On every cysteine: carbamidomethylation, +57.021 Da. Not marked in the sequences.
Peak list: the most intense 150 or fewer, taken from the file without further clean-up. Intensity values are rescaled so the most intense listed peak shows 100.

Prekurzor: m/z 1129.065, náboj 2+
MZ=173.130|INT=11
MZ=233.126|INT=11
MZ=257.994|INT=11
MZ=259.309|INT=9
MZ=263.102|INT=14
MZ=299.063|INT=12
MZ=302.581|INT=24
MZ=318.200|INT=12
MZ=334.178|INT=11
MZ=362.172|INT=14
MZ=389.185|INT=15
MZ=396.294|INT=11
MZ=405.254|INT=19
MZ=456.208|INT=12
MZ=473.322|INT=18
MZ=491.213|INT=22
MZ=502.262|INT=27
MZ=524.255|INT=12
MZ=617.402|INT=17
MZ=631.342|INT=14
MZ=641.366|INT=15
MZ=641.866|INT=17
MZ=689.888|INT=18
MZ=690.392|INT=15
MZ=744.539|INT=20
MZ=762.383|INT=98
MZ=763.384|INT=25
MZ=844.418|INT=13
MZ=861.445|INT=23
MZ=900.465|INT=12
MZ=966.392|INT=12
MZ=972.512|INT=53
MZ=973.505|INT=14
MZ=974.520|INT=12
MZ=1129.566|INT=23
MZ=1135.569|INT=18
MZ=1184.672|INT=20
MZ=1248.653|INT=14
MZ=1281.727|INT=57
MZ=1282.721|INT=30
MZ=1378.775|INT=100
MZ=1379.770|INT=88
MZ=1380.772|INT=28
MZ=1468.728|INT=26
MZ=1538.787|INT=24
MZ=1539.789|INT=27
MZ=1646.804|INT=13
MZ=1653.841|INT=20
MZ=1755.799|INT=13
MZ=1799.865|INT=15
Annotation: 502.262 (y4) | 762.383 (y6) | 861.445 (y7) | 1184.672 (y10) | 1281.727 (y11) | 641.366 (y11^2) | 1378.775 (y12) | 689.888 (y12^2) | 1538.787 (y13) | 1653.841 (y14) | 263.102 (b2) | 362.172 (b3) | 491.213 (b4) | 844.418 (y7-NH3) | 334.178 (a3) | 617.402 (int(PPPIIV)) | 641.866 (y11^2 isotope) | 690.392 (y12^2 isotope) | 763.384 (y6 isotope) | 1282.721 (y11 isotope) | 1379.770 (y12 isotope) | 1380.772 (y12 2nd isotope) | 1539.789 (y13 isotope)
Rank 1: FDVELDCPPPIIVPYPETR
Probability: 99%
Molecular formula: C104H157N23O31S; Calculated mass: 2256.1137 Da; Share of listed intensity explained: 62%; Bond coverage: 11 of 18; Source protein: Alveolin domain containing intermediate filament IMC10 (BN1205_025290, B6KJB9); Location: 198-216; Measured neutral mass: 2256.115 Da; Residues the ladder does not order: F1-D2, P10-I12, P14-Y15, P16-R19

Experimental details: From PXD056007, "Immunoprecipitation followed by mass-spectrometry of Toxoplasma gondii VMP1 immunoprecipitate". The origin of the sample is Toxoplasma gondii RH. The proteins were cleaved with trypsin. Fragment spectra were generated by HCD and measured on Q Exactive HF.